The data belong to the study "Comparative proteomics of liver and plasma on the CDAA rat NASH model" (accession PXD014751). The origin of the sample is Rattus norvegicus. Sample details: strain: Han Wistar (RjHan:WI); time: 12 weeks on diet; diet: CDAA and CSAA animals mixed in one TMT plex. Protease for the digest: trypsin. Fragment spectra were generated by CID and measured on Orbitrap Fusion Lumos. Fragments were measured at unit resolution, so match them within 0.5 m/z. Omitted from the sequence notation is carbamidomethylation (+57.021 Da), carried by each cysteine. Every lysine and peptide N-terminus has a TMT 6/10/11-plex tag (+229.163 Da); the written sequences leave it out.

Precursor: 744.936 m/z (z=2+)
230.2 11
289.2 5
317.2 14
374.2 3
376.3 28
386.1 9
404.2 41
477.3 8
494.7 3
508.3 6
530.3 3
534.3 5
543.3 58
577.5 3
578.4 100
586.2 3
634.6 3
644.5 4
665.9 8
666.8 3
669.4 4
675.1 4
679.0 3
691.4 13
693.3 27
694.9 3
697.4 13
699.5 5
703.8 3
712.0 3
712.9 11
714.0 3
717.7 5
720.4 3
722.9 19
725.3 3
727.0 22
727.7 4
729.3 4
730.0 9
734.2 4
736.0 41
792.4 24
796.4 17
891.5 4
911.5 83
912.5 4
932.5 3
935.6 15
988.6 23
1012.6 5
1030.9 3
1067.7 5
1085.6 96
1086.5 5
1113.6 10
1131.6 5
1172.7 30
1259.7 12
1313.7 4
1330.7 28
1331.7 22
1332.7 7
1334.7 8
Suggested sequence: SSPPVVDTTK
Certainty: secure
Next best: none found
Theoretical neutral mass: 1487.8601 Da
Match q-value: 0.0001
Measured neutral mass: 1487.857 Da
Ions assigned: 289.2 is a1; 317.2 is b1; 376.3 is y1 or a2; 386.1 is b2-H2O; 404.2 is b2; 477.3 is y2; 534.3 is y8-H2O^2; 543.3 is y8^2; 578.4 is y3; 669.4 is a5; 693.3 is y4; 697.4 is b5; 736.0 is p-H2O^2; 792.4 is y5; 796.4 is b6; 891.5 is y6; 911.5 is b7; 912.5 is b7 13C; 988.6 is y7; 1012.6 is b8; 1067.7 is y8-H2O; 1085.6 is y8; 1086.5 is y8 13C; 1113.6 is b9; 1172.7 is y9